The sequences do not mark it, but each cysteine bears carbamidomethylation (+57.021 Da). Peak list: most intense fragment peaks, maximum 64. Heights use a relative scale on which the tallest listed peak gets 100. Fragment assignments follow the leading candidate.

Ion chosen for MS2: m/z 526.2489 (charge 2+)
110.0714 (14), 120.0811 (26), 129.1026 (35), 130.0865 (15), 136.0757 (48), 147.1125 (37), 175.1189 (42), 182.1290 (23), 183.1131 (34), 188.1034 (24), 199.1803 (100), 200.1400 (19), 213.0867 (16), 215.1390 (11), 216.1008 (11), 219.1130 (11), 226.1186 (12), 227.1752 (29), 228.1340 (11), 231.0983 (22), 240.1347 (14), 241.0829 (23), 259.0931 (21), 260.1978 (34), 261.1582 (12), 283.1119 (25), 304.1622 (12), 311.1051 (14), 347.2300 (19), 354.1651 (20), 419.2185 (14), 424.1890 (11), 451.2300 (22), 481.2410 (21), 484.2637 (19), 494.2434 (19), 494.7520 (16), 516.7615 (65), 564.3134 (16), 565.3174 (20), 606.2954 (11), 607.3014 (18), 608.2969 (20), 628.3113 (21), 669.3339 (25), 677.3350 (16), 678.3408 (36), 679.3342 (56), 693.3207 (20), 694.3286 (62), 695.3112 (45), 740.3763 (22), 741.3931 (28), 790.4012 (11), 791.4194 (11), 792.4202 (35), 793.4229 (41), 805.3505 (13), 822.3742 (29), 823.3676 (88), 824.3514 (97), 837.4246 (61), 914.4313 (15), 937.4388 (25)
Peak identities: y1 +K (147.1125) | y2 +N (261.1582) | y4 +YG (481.2410) | y5 +F (628.3113) | y6 +L (741.3931) | b2 +M[Oxidation]Y (311.1051) | b3 +L (424.1890) | y1-H2O (129.1026) | y1-NH3 (130.0865) | a2 (283.1119) | F immonium (120.0811) | Y immonium (136.0757)
ID: M[Oxidation]YLFYGNK, probability 90%
Chemical formula: C50H70N10O13S
Error: -1.1 ppm
Protein match: AP-2 complex subunit alpha-1 (AP2A1, O95782)
Location: 776-783
Organism: Homo sapiens
Precursor neutral mass: 1050.483 Da
Order not fixed by the main ion series: M1-Y2, Y5-G6

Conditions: The sample analysed here came from Homo sapiens. Protein digestion was performed with trypsin. Mass spectrometer: Orbitrap Exploris 480. Fragmentation method: HCD.